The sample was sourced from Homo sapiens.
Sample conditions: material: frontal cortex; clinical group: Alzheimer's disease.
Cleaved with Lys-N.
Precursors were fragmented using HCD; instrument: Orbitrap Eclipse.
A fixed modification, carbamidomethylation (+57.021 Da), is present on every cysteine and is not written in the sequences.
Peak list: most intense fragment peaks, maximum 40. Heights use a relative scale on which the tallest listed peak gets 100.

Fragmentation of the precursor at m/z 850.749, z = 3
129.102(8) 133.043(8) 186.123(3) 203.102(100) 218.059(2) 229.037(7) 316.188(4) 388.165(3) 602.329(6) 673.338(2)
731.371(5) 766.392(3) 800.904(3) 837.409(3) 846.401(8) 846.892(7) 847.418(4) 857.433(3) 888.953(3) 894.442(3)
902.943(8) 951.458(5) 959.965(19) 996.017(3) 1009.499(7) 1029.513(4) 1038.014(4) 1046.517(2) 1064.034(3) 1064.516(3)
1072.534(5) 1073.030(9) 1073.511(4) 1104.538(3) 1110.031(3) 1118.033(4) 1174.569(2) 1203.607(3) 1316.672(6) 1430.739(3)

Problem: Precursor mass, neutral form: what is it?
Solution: 2549.225 Da, obtained as 3 × (m/z − 1.00728).

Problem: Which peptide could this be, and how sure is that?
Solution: KTVCIEKNETLGGTCLNVGCIPS (0.99)

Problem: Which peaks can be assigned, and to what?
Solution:
203.102,y(2) +PS
316.188,y(3) +I
602.329,b(5)
731.371,b(6) +E
1203.607,b(10)
1316.672,b(11) +L
1430.739,b(13) +GG
766.392,b(14) 2+ +T
846.401,b(15) 2+ +C
902.943,b(16) 2+ +L
959.965,b(17) 2+ +N
1009.499,b(18) 2+ +V
1038.014,b(19) 2+ +G
1118.033,b(20) 2+ +C
1174.569,b(21) 2+ +I
837.409,b(15)-H2O 2+
894.442,b(16)-NH3 2+
951.458,b(17)-NH3 2+
1029.513,b(19)-NH3 2+
218.059,internal GC
388.165,internal CLN
133.043,imm C(cam)

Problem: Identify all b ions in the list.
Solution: b5, b6, b10, b11, b13, b14, b15, b16, b17, b18, b19, b20 and b21.

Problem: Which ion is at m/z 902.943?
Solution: m/z 902.943 corresponds to b(16) 2+, i.e. the first 16 residues (KTVCIEKNETLGGTCL), charge 2+.